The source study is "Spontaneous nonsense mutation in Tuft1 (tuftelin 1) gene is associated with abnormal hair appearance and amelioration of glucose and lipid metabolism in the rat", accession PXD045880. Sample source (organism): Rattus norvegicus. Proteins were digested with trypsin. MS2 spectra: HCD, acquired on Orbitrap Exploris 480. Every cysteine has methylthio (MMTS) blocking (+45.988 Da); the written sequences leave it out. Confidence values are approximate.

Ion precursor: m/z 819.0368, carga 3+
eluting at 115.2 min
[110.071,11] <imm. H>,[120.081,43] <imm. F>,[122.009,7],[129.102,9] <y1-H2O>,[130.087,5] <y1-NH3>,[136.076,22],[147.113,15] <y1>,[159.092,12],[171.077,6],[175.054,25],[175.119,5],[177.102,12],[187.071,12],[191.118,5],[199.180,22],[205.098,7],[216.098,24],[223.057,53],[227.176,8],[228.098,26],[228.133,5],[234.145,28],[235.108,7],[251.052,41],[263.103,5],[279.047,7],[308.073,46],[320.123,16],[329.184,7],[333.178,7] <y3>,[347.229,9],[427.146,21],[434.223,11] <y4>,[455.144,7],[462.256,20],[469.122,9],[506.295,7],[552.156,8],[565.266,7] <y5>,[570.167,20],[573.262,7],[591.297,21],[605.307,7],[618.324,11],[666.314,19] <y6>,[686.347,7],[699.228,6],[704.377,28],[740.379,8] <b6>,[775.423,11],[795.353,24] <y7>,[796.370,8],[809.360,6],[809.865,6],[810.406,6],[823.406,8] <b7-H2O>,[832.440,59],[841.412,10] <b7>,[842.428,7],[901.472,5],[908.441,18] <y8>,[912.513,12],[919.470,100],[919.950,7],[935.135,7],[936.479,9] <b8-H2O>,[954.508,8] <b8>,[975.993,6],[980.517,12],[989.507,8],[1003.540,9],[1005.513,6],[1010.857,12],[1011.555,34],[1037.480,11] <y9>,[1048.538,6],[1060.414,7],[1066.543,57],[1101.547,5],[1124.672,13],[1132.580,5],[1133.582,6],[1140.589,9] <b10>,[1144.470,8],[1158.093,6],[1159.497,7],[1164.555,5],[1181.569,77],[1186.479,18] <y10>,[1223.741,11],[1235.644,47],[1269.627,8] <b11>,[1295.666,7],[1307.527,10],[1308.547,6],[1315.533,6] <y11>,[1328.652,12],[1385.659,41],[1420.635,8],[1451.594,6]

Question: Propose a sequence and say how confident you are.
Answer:
#1 VIHNEFTLGEECELETMTGEK (secure)
Likely interfering peptide: TCGFDFSGALEDISK, 2+, precursor 818.36. Ions: y2 (234.145), b2 (251.052), b3 (308.073), y3 (347.229), b4 (455.144), y4 (462.256), b5 (570.167), y5 (591.297), y7 (775.423), y8 (832.440), y9 (919.470), y10 (1066.543), y11 (1181.569), y13 (1385.659)